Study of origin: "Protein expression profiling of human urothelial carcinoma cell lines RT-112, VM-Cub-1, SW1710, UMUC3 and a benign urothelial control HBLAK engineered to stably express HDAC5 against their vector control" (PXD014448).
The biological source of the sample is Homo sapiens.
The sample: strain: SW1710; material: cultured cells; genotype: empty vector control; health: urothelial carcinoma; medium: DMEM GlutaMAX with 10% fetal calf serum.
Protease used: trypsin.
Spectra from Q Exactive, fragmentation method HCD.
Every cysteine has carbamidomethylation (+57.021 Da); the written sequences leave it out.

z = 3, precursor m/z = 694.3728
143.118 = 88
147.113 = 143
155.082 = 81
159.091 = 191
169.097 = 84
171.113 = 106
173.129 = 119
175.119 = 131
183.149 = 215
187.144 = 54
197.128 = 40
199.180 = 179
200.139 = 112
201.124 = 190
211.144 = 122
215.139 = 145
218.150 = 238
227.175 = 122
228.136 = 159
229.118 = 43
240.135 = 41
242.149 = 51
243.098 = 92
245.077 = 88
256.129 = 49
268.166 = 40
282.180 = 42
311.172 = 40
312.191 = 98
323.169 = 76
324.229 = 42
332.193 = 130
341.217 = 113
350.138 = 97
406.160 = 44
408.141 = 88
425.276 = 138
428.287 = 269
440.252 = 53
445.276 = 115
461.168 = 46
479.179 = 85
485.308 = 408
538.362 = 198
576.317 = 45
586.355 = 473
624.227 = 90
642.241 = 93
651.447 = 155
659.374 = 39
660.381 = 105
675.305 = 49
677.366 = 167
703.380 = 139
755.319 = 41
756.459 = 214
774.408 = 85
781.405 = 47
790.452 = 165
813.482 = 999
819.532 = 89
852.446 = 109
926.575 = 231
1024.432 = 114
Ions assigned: y1 +K at 147.113 | y2 +A at 218.150 | y4 +PI at 428.287 | y5 +G at 485.308 | y6 +T at 586.355 | y8 +GI at 756.459 | y9 +G at 813.482 | y10 +I at 926.575 | b2 +IS at 201.124 | b6 at 755.319 | y2-18 at 200.139 | y7-18^2 at 341.217 | b8-18 at 1024.432 | a2 at 173.129 | internal-IG-28 at 143.118 | internal-GP at 155.082 | internal-IG at 171.113 | internal-PI-28 at 183.149 | internal-TL-28 at 187.144 | internal-TL-18 at 197.128 | internal-LI-28 at 199.180 | internal-PI at 211.144 | internal-TL at 215.139 | internal-LI at 227.175 | internal-IGG at 228.136 | internal-DE at 245.077 | internal-TGP at 256.129 | internal-GPI at 268.166 | internal-PIA at 282.180 | internal-DEY at 408.141 | internal-SFDE at 479.179 | immonium W at 159.091
Matches:
#1 ISFDEYWTLIGGITGPIAK | firm
Mods: none; Mass error: +4.1 ppm; Explained intensity: 66%; Backbone bonds with an ion: 10 of 18; Protein match: Protein S100-A16 (S100A16, Q96FQ6); Protein's organism: Homo sapiens